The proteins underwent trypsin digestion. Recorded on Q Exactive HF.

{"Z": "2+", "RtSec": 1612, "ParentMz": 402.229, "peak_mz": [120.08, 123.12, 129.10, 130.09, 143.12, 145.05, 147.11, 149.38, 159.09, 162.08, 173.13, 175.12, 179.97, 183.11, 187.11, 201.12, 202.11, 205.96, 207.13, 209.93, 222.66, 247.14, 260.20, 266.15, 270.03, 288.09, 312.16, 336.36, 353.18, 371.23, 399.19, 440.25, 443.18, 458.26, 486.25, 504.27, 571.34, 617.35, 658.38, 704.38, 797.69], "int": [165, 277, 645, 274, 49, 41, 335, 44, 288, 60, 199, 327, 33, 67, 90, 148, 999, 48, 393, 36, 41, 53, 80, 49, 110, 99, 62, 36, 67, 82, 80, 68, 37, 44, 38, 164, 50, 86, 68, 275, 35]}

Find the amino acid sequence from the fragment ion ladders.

The uncharged mass of the precursor at m/z 402.229 (2+) is 802.443 Da.

y ladder, starting at 19.018 for water plus a proton, read from the C-terminus:
y1 147.11: +128.09 = K
y2 260.20: +113.09 = L/I
y4 504.27: +244.07 = perhaps D + E, or M(+15.99) + P (order unknown)
y5 617.35: +113.08 = L/I
y6 704.38: +87.03 = S
Difference between MH+ and the last y ion: 99.07 = V

Putting the steps together: VSL[244.07]LK. This is not a full sequence. Any L could be I.

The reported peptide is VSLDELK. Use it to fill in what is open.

244.07: DE, 244.070 by calculation
The peptide's calculated mass is 802.444 Da.

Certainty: 99%
Fragment ions: 147.11 y1, 260.20 y2, 504.27 y4, 617.35 y5, 704.38 y6, 187.11 b2, 129.10 y1-H2O, 130.09 y1-NH3, 371.23 y3-H2O, 486.25 y4-H2O